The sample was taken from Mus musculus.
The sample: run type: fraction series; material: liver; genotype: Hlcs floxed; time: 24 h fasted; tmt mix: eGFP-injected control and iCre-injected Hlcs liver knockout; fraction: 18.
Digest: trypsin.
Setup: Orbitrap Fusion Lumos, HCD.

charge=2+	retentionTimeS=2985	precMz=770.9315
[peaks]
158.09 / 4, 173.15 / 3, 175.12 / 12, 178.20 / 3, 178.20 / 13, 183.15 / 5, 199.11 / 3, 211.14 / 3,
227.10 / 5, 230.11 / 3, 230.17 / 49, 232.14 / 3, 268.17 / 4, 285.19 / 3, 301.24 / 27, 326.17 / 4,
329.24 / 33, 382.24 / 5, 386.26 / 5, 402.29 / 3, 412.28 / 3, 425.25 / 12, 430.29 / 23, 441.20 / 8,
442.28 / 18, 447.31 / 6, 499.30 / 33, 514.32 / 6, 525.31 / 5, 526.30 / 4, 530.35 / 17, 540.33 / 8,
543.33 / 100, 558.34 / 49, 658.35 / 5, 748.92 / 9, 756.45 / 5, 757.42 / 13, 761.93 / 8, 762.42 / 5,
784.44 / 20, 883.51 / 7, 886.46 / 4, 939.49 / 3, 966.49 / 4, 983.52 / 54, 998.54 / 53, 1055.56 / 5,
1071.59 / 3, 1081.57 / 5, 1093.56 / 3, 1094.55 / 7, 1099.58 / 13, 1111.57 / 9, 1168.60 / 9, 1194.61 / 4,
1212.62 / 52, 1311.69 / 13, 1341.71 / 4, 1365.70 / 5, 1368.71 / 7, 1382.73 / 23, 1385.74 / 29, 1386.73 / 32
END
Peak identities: y1 175.12, y2 232.14, y4 442.28, y5 543.33, y6 658.35, y7 757.42, y8 886.46, y9 983.52, y10 1111.57, y11 1212.62, b1 329.24, b2 430.29, b3 558.34, b5 784.44, b6 883.51, b7 998.54, b8 1099.58, y1-NH3 158.09, y4-NH3 425.25, y5-H2O 525.31, y5-NH3 526.30, y9-NH3 966.49, y10-H2O 1093.56, y10-NH3 1094.55, y11-H2O 1194.61, b2-H2O 412.28, b3-H2O 540.33, b8-H2O 1081.57, a1 301.24, a2 402.29, a3 530.35, a5 756.45, a8 1071.59, precursor-H2O++ 761.93, precursor-NH3++ 762.42, internal-PL-CO 183.15, internal-TP 199.11, internal-PL 211.14, internal-PE 227.10, internal-TQ 230.11, internal-PLG 268.17, internal-PEV 326.17, internal-PEVD 441.20, whole tag 230.17
Best hit: (+229.16)-VTQPEVDTPLGR
Estimated confidence: 99%
Not ruled out: none in contention
Calculated mass: 1539.8460 Da | Intensity explained: 76% | Bonds covered: 10 of 11 | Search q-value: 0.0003 | From protein: Carboxylesterase 3A (Ces3a, Q63880) | Protein positions: 34-45